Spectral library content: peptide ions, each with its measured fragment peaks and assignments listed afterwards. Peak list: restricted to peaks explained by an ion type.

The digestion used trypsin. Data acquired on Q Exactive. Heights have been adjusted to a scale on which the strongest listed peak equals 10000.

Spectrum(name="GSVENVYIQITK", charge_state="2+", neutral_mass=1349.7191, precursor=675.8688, ms2=[(101.071, 2151, "Imm-Q"), (102.056, 994, "Imm-E"), (127.051, 1534, "b2-H2O+"), (129.103, 6929, "y1-H2O+"), (130.086, 2393, "y1-NH3+"), (136.076, 7417, "Imm-Y"), (145.061, 1625, "b2+"), (147.113, 3462, "y1+"), (159.113, 2198, "internal SV-CO"), (186.124, 2374, "internal NV-CO"), (187.108, 1802, "internal SV"), (201.124, 3047, "internal VE-CO"), (214.119, 2537, "internal NV"), (214.155, 1179, "internal IQ-CO"), (226.083, 1530, "internal EN-H2O"), (226.119, 10000, "b3-H2O+"), (229.118, 3579, "internal VE"), (230.151, 743, "y2-H2O+"), (242.151, 4812, "internal IQ"), (244.093, 2351, "internal EN"), (244.129, 773, "b3+"), (249.160, 5146, "internal YI-CO"), (263.139, 1234, "internal VY"), (277.155, 2196, "internal YI"), (325.150, 1915, "internal VEN-H2O"), (343.161, 3374, "internal VEN"), (343.198, 967, "internal QIT"), (355.165, 629, "b4-H2O+"), (355.235, 841, "internal IQI"), (361.245, 4155, "y3+"), (377.182, 3594, "internal NVY"), (405.215, 8784, "internal YIQ"), (470.189, 1626, "b5-NH3+"), (471.293, 2812, "y4-H2O+"), (472.277, 3186, "y4-NH3+"), (489.307, 5093, "y4+"), (518.297, 663, "internal YIQI"), (602.388, 4109, "y5+"), (765.452, 9795, "y6+"), (864.516, 867, "y7+"), (978.556, 3562, "y8+"), (1107.604, 1798, "y9+")])
Probability correct: 0.99

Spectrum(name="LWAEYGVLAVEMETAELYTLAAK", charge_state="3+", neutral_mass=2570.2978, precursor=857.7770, ms2=[(102.056, 6545, "Imm-E"), (104.053, 7168, "Imm-M"), (129.103, 6988, "y1-H2O+"), (130.086, 2933, "y1-NH3+"), (136.076, 8222, "Imm-Y"), (143.118, 2086, "internal AV-CO"), (145.098, 1694, "y3++"), (147.113, 7005, "y1+"), (159.092, 5906, "Imm-W"), (171.113, 2079, "internal AV"), (173.093, 2337, "internal TA"), (185.129, 3797, "internal LA"), (201.088, 4375, "internal AE"), (215.139, 3413, "internal TL"), (218.150, 4335, "y2+"), (229.119, 1955, "internal VE"), (233.095, 1826, "internal EM-CO"), (243.135, 1534, "internal EL"), (261.091, 4748, "internal EM"), (272.176, 7347, "a2+"), (277.155, 1594, "internal LY"), (286.178, 1999, "internal TLA"), (289.188, 8620, "y3+"), (300.172, 9882, "b2+"), (302.136, 1692, "internal ETA"), (314.173, 2852, "internal AEL"), (320.161, 3163, "internal YGV"), (371.207, 1626, "b3+"), (402.272, 4448, "y4+"), (500.251, 2639, "b4+"), (503.319, 7616, "y5+"), (666.387, 10000, "y6+"), (720.336, 2521, "b6+"), (779.471, 4439, "y7+"), (819.399, 8065, "b7+"), (908.510, 8250, "y8+"), (932.486, 6046, "b8+"), (979.542, 5505, "y9+"), (1003.526, 3149, "b9+"), (1080.583, 5477, "y10+"), (1191.619, 1757, "y11-H2O+"), (1209.645, 2178, "y11+")])
Probability correct: 0.99